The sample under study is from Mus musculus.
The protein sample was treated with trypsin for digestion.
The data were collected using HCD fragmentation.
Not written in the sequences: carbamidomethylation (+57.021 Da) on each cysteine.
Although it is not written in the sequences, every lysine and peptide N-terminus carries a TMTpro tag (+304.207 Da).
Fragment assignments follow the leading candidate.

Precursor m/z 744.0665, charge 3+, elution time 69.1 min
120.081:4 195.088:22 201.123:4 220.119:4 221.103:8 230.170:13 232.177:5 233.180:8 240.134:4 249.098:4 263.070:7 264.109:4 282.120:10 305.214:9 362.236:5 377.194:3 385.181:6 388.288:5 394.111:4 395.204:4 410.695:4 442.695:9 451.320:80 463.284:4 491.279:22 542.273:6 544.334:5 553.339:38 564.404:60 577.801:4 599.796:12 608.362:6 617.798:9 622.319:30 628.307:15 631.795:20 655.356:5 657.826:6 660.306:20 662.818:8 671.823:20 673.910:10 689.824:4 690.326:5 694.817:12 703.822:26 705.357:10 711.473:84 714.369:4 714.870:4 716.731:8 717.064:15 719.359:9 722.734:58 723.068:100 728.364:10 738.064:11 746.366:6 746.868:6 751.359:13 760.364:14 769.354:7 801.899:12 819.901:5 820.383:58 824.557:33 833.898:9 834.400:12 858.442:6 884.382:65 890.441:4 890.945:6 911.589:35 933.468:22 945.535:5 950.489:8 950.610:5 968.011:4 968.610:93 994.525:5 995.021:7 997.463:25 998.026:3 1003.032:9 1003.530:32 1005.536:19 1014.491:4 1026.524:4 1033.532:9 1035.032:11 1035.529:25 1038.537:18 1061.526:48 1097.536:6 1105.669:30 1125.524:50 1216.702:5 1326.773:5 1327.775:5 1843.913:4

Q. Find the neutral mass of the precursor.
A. The neutral mass is 2229.178 Da, from (m/z − 1.00728) × 3.

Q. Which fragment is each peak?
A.
| m/z | ion |
|---|---|
| 451.320 | y1 |
| 564.404 | y2 |
| 711.473 | y3 |
| 824.557 | y4 |
| 911.589 | y5 |
| 968.610 | y6 |
| 1105.669 | y7 |
| 553.339 | y7^2 |
| 673.910 | y9^2 |
| 362.236 | b1 |
| 491.279 | b2 |
| 622.319 | b3 |
| 769.354 | b4 |
| 884.382 | b5 |
| 997.463 | b6 |
| 1125.524 | b7 |
| 631.795 | b8^2 |
| 660.306 | b9^2 |
| 703.822 | b10^2 |
| 760.364 | b11^2 |
| 833.898 | b12^2 |
| 890.441 | b13^2 |
| 544.334 | y7-H2O^2 |
| 1216.702 | y8-NH3 |
| 608.362 | y8-H2O^2 |
| 705.357 | b4-CH4SO |
| 820.383 | b5-CH4SO |
| 933.468 | b6-CH4SO |
| 1061.526 | b7-CH4SO |
| 694.817 | b10-H2O^2 |
| 751.359 | b11-H2O^2 |
| 463.284 | a2 |
| 1097.536 | a7 |
| 722.734 | p-CH4SO^3 |
| 738.064 | p-H2O^3 |
| 195.088 | internal-HG |
| 201.123 | internal-SL |
| 263.070 | internal-M(ox)D |
| 264.109 | internal-HGS-H2O |
| 282.120 | internal-HGS |
| 394.111 | internal-MM(ox)D |
| 395.204 | internal-HGSL |
| 120.081 | Imm-F |
| 305.214 | whole tag |
| 723.068 | p-CH4SO^3 13C |
| 834.400 | b12^2 13C |
| 890.945 | b13^2 13C |

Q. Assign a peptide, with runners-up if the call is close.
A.
1) GEMM(ox)DLQHGSLFLK - very strong, 98%

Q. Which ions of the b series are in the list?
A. b1, b2, b3, b4, b5, b6, b7, b8, b9, b10, b11, b12 and b13.